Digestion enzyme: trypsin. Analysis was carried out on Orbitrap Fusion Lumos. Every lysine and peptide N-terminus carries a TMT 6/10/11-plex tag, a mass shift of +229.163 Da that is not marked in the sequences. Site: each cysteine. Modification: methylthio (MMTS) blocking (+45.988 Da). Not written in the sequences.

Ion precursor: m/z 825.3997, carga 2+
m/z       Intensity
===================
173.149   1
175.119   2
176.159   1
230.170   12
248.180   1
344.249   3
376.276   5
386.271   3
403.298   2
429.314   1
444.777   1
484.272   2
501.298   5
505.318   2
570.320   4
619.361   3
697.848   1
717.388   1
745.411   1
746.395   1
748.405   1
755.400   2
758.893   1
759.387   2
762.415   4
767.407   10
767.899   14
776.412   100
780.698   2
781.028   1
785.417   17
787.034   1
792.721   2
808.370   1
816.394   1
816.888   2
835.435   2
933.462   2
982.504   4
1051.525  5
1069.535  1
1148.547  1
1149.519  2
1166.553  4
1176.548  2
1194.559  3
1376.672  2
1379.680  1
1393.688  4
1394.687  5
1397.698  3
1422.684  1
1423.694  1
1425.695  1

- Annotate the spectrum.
  230.17 intact tag, 376.28 y1, 386.27 b1, 484.27 b2-17, 501.30 b2, 505.32 y2, 570.32 b3-98, 619.36 y3, 717.39 b4-98, 748.41 y4, 776.41 precursor-98^2, 816.39 precursor-18^2, 816.89 precursor-17^2, 835.44 y5, 933.46 b6-98, 982.50 y6, 1051.53 y7-98, 1166.55 y8-98, 1176.55 b8-98

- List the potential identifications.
  RDS(+79.97)FSENEK (firm, 99%)